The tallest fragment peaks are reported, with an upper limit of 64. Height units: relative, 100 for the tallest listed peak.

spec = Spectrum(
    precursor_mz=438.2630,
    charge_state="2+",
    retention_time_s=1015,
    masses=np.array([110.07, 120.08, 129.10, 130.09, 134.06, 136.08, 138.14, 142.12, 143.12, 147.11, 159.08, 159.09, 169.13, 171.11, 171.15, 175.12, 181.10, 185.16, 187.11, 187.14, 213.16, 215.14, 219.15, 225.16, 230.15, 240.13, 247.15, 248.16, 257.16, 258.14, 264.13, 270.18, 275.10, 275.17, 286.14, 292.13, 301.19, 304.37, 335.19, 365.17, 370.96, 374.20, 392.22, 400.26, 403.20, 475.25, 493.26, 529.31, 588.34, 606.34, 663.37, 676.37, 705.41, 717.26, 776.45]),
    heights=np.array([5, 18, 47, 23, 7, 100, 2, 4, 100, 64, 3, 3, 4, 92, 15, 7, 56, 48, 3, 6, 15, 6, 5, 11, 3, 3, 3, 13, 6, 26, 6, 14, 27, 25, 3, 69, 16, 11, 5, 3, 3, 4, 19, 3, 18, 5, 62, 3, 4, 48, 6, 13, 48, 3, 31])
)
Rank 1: VAVITGSTK
Match confidence: 99%
Close rivals: nothing close
Modifications: none
Elemental formula: C38H70N10O13
Precursor error: -1.1 ppm
Explained intensity: 58%
From protein: Protochlorophyllide reductase (PCOR1329_LOCUS4308, A0ABN9PRD0)
Residues: 71-79
Neutral mass: 874.511 Da
Ion assignments: y1 = 147.11, y2 = 248.16, y3 = 335.19, y4 = 392.22, y5 = 493.26, y6 = 606.34, y7 = 705.41, y8 = 776.45, b2 = 171.11, b3 = 270.18, y1-H2O = 129.10, y1-NH3 = 130.09, y2-H2O = 230.15, y4-H2O = 374.20, y5-H2O = 475.25, y6-H2O = 588.34, a2 = 143.12, internal TG = 159.08, internal VI-CO = 185.16, internal IT-CO = 187.14, internal VI = 213.16, internal IT = 215.14

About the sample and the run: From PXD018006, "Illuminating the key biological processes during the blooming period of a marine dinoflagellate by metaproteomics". The sample is from Prorocentrum donghaiense. Sample details: material: cells (field phytoplankton); setting: coastal sea, dinoflagellate bloom area; extract: tryptic peptides, high-pH reversed-phase fraction. Cleavage enzyme: trypsin. Mass spectrometer Q Exactive HF, fragmentation HCD.